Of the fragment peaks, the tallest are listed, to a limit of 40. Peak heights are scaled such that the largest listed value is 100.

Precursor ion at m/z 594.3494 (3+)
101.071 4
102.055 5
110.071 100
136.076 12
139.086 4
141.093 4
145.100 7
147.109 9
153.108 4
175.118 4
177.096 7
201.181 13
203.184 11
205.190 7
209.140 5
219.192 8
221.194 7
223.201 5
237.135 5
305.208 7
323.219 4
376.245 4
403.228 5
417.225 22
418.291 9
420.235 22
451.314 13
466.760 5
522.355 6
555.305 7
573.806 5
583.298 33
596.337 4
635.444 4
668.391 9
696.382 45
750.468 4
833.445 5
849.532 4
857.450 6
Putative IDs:
* [+304.2054]-DYIHVVDLAK[+304.2054], probability 99%
Elemental formula: C68[13C]14H133N19[15N]2O22; Cleavages seen: 9 of 9; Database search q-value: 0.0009; Precursor neutral mass: 1780.026 Da
Fragment ions: 110.071 -> immonium H | 136.076 -> immonium Y | 209.140 -> int(HV-CO) | 237.135 -> int(HV) | 417.225 -> b4^2+ | 420.235 -> b1 | 451.314 -> y1 | 466.760 -> b5^2+ | 522.355 -> y2 | 555.305 -> a2 | 573.806 -> b7^2+ | 583.298 -> b2 | 635.444 -> y3 | 668.391 -> a3 | 696.382 -> b3 | 750.468 -> y4 | 833.445 -> b4 | 849.532 -> y5

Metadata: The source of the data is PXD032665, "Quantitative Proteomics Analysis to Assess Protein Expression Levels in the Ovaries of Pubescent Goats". Species: Capra hircus. Experimental condition: strain: Anhui white goat; material: ovary; itraq mix: prepubertal and pubertal ovaries. Proteolysis was carried out with trypsin. The mass spectrometer used for acquisition was Q Exactive HF.